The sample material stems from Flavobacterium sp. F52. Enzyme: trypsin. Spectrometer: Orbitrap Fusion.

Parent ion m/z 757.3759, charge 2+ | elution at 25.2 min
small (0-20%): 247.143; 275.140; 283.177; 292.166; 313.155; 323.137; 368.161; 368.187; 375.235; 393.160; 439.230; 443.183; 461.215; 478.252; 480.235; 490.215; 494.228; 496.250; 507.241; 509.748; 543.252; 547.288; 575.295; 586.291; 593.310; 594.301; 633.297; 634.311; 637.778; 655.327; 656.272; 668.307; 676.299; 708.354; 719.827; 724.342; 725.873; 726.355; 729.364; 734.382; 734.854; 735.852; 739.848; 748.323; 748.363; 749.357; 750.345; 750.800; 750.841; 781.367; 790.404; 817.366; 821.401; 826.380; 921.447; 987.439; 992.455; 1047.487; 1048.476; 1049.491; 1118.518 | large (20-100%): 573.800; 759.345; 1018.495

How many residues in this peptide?
Length: 14 residues.

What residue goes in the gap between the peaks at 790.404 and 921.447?
The separation is 131.043, consistent with methionine (M) at residue mass 131.040.

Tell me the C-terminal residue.
Arginine (R).

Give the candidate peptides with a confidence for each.
GFYKPMGVSGDSLR (secure)

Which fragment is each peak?
292.17 [internal YK]; 368.16 [b3]; 375.24 [y3]; 439.23 [internal FYK]; 478.25 [b4-H2O]; 496.25 [b4]; 509.75 [y10++]; 547.29 [y5]; 573.80 [y11++]; 575.30 [b5-H2O]; 593.31 [b5]; 634.31 [y6]; 655.33 [y12++]; 724.34 [b6]; 748.36 [precursor-H2O++]; 781.37 [b7]; 790.40 [y8]; 921.45 [y9]; 1018.50 [y10]

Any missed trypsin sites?
No missed sites.